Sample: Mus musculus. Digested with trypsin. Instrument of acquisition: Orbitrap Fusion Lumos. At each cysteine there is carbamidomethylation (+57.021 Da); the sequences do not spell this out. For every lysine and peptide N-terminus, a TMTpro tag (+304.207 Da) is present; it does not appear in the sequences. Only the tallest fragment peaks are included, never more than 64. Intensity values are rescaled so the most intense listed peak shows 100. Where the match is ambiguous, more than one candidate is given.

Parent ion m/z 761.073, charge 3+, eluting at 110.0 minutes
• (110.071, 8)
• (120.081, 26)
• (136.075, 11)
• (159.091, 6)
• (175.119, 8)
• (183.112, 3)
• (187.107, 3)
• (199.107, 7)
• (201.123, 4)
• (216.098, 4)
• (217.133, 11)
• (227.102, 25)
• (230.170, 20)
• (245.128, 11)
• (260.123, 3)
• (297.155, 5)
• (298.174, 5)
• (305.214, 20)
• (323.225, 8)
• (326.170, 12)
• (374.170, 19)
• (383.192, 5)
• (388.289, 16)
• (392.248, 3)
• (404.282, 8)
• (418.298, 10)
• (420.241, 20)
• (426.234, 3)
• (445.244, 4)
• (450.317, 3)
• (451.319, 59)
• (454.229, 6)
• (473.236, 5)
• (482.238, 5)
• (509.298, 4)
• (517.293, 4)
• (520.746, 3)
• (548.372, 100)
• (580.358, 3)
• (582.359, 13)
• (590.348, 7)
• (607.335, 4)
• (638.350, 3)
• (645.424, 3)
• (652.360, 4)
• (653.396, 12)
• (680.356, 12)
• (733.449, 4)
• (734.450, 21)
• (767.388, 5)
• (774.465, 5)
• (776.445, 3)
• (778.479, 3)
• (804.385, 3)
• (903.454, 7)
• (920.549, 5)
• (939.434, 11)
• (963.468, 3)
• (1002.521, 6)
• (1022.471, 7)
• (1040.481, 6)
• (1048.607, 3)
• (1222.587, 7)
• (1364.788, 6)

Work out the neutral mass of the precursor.
2280.197 Da, the result of (m/z minus 1.00728) times 3.

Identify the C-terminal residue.
Lysine (K).

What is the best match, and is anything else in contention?
* DPYSGN[Deamidated]TISLFQAMK (prob. 98%)

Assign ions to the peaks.
120.081 (Imm-F), 136.075 (Imm-Y), 305.214 (tag ion), 392.248 (a1), 420.241 (b1), 451.319 (y1), 517.293 (b2), 582.359 (y2), 652.360 (a3), 653.396 (y3), 680.356 (b3), 767.388 (b4), 939.434 (b6), 1022.471 (b7-H2O), 1040.481 (b7), 1222.587 (b9-H2O)

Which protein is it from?
Plectin (Plec, Q9QXS1), residues 3582 to 3596.

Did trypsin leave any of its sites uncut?
No missed sites.

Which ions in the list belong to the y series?
y1, y2 and y3.